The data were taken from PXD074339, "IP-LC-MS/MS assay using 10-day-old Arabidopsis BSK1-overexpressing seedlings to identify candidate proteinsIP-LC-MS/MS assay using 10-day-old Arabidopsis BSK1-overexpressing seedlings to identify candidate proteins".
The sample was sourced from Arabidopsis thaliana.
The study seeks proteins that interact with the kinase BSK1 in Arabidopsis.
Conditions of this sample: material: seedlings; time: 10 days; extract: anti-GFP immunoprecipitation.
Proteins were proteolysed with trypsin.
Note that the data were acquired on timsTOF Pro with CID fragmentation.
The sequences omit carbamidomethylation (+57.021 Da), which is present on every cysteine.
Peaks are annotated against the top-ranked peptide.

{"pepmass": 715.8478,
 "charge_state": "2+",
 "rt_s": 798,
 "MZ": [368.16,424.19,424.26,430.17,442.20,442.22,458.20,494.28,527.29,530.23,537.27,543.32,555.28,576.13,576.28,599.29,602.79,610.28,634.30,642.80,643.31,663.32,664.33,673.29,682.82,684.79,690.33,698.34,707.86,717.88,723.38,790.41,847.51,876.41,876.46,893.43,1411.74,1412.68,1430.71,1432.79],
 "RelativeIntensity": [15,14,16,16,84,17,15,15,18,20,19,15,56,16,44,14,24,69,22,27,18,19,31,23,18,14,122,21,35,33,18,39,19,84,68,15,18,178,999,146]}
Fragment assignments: b4-H2O (424.19); b4 (442.20); b5-H2O (537.27); b5 (555.28); y5 (576.28); b11 2+ (599.29); b12-NH3 2+ (634.30); b12 2+ (642.80); y6-NH3 (673.29); y6 (690.33); b7-H2O (723.38); y8 (876.41); p (1430.71)
Best candidate: [-17.0265]-QSKDLSVNNNNSK, 99%
Calculated mass: 1429.6797 Da
Bonds covered: 6 of 12
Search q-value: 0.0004